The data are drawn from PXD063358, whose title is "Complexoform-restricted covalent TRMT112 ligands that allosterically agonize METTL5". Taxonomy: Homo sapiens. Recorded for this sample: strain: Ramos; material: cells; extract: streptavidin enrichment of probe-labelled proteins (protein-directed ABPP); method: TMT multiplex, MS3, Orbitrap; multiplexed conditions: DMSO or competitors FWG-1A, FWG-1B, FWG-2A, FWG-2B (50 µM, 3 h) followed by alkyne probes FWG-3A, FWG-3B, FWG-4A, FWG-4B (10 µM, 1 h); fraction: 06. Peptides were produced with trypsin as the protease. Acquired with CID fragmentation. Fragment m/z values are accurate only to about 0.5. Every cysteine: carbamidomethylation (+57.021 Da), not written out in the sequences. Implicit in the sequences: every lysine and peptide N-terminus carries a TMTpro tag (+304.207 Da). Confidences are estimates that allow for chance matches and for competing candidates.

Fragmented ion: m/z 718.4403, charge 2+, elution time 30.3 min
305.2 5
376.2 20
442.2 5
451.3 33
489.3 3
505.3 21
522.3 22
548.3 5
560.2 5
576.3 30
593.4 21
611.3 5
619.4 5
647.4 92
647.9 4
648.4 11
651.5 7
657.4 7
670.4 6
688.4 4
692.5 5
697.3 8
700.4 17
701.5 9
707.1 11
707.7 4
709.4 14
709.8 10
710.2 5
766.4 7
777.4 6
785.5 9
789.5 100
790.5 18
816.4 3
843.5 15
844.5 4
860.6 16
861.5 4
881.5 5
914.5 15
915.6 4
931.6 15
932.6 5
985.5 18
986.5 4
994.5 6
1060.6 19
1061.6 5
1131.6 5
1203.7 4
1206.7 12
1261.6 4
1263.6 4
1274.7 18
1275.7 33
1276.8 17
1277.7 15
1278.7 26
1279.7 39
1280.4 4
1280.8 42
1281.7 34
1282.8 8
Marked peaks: 451.3 y1+ +K, 522.3 y2+ +A, 593.4 y3+ +A, 789.5 y5+ +VP, 860.6 y6+ +A, 931.6 y7+ +A, 505.3 b2+ +EA, 576.3 b3+ +A, 647.4 b4+ +A, 843.5 b6+ +VP, 914.5 b7+ +A, 985.5 b8+ +A, 548.3 a3+, 619.4 a4+, 709.4 precursor-H2O++, 790.5 y5+ isotope, 844.5 b6+ isotope, 861.5 y6+ isotope, 915.6 b7+ isotope, 932.6 y7+ isotope, 986.5 b8+ isotope
Sequences that fit: {"EAAAVPAAK": "possible, 60%", "EAAAPVAAK": "unlikely, 30%", "AEAAVPAAK": "unlikely, 5%"}
The order of two neighbouring residues is in doubt.
Observed mass: 1434.866 Da